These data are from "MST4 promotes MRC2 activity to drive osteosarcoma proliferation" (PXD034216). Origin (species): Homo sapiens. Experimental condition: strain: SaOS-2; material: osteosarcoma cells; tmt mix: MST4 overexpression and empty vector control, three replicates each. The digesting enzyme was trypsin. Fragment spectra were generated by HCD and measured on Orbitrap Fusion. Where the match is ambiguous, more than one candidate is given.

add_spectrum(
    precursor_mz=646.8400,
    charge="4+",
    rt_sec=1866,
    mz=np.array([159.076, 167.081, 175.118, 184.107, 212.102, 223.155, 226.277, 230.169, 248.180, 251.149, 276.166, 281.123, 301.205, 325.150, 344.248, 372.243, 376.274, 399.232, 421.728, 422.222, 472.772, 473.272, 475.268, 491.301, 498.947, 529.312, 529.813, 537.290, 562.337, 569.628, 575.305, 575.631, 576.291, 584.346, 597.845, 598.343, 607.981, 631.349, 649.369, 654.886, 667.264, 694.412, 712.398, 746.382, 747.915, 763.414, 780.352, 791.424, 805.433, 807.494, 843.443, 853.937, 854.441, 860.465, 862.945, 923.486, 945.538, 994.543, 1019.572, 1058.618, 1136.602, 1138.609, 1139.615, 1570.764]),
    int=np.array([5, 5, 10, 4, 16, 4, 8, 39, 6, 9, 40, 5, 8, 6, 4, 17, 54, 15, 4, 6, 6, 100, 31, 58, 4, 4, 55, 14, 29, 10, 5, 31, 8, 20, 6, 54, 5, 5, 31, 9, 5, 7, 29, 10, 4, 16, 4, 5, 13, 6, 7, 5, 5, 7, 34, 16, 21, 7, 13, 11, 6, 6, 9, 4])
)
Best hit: (tmt)-EK(tmt)NDIHLDADDPNSADK(tmt)
Assignment confidence: 99%
PTMs: a TMT 6/10/11-plex tag on the N-terminus, a TMT 6/10/11-plex tag on K2 and a TMT 6/10/11-plex tag on K17
Error: -2.9 ppm
Backbone bonds with an ion: 13 of 16
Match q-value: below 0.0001
Source protein: Protein SCAF11 (SCAF11, Q99590)
Organism: Homo sapiens
Measured neutral mass: 2583.331 Da
Residues whose order the peaks leave open: E1-D4
Fragment assignments:
* 159.076 = SA internal
* 184.107 = PN-CO internal
* 212.102 = PN internal
* 223.155 = IH-CO internal
* 230.169 = tag ion
* 251.149 = IH internal
* 376.274 = y1
* 399.232 = b6+++
* 421.728 = y6-H2O++
* 422.222 = y6-NH3++
* 473.272 = b4++
* 475.268 = b8+++
* 491.301 = y2
* 498.947 = b9+++
* 529.813 = b5++
* 537.290 = b10+++
* 562.337 = y3
* 575.631 = b11+++
* 598.343 = b6++
* 607.981 = b12+++
* 649.369 = y4
* 654.886 = b7++
* 712.398 = b8++
* 746.382 = y5-NH3
* 747.915 = b9++
* 763.414 = y5
* 805.433 = b10++
* 843.443 = y6-NH3
* 853.937 = b11-H2O++
* 854.441 = b11-H2O++ isotope
* 860.465 = y6
* 862.945 = b11++
* 945.538 = b4
* 1058.618 = b5